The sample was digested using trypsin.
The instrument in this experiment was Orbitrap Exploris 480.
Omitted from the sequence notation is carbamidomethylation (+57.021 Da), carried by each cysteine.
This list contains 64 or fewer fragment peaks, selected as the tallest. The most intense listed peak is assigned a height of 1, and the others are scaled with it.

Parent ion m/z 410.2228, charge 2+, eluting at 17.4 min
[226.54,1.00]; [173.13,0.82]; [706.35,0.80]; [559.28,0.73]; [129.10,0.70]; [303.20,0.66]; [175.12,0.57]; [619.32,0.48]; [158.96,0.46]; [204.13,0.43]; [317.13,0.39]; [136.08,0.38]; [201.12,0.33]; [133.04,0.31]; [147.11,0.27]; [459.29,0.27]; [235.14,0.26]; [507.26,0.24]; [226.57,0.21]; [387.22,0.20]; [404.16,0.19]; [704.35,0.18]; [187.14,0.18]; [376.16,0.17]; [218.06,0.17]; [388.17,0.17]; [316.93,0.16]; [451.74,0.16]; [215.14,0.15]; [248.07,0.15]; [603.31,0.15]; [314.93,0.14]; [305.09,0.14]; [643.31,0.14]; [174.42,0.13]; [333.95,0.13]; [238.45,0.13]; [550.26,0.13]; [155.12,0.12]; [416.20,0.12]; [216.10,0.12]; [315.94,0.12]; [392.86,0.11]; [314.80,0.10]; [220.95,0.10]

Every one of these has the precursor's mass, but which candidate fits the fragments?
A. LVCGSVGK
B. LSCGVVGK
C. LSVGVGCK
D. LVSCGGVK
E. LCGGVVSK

Option B, LSCGVVGK.

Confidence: confident
Marked peaks:
147.11  y1
204.13  y2
303.20  y3
459.29  y5
619.32  y6
706.35  y7
201.12  b2
129.10  y1-H2O
173.13  a2
305.09  int(SCG)
317.13  int(CGV)
404.16  int(SCGV)
416.20  int(CGVV)
133.04  immonium C(cam)